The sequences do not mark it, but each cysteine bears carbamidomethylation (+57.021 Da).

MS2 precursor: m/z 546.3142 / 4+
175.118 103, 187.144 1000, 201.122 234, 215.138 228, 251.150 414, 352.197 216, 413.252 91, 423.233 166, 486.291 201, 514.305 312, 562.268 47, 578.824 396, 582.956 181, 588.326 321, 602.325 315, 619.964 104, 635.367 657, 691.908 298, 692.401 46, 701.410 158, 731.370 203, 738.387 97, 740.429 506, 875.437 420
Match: TLHIHTPLIESRPLSLAAGR
Confidence in the match: 0.90
Other candidates: nothing close
Modified residues: none | Elemental formula: C97H164N30O27 | Calculated mass: 2181.2382 Da | Precursor error: -4.8 ppm
Annotated peaks: 175.118 (y1); 514.305 (y10^2); 578.824 (y11^2); 635.367 (y12^2); 691.908 (y13^2); 740.429 (y14^2); 215.138 (b2); 352.197 (b3); 187.144 (a2); 201.122 (LS internal); 251.150 (LH internal)

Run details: Taxonomy: Pseudomonas putida KT2440. Experimental condition: strain: PaW85 (KT2440 isogenic); material: whole cells; genotype: rluA deletion; medium: M9 glucose + casamino acids; time: mid-log phase. The digest was prepared with trypsin. The instrument in this experiment was LTQ Orbitrap XL.